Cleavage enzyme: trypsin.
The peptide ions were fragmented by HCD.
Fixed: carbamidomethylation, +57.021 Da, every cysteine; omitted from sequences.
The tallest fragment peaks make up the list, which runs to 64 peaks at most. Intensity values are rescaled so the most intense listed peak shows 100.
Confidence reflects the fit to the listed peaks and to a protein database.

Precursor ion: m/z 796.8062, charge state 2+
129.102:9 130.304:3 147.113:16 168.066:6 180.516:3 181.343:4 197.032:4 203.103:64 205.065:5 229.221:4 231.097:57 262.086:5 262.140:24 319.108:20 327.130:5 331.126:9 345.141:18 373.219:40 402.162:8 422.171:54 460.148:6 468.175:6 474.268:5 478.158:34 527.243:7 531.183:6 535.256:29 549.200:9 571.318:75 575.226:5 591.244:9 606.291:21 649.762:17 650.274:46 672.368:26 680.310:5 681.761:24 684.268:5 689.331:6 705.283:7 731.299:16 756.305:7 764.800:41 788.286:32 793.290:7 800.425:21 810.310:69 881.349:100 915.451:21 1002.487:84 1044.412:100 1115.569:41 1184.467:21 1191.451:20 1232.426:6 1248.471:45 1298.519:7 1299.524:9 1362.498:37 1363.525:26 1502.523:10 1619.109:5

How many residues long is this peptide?
13 residues.

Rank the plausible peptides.
TENGM[+15.9949]YACDLCDK
Confidence: 99%

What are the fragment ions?
129.10 (y1-H2O); 147.11 (y1); 203.10 (a2); 205.07 (GM[+15.9949] internal); 231.10 (b2); 262.14 (y2); 319.11 (NGM[+15.9949] internal); 327.13 (b3-H2O); 345.14 (b3); 402.16 (b4); 422.17 (y3); 531.18 (b5-H2O); 535.26 (y4); 549.20 (b5); 649.76 (y11-CH4SO²⁺); 681.76 (y11²⁺); 788.29 (p-NH3²⁺); 793.29 (y6-NH3); 810.31 (y6); 881.35 (y7); 1044.41 (y8); 1184.47 (y10-CH4SO); 1191.45 (y9); 1248.47 (y10); 1298.52 (y11-CH4SO); 1299.52 (y11-CH4SO M+1)

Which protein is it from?
Zinc finger E-box-binding homeobox 1 (ZEB1, P37275), residues 899 to 911.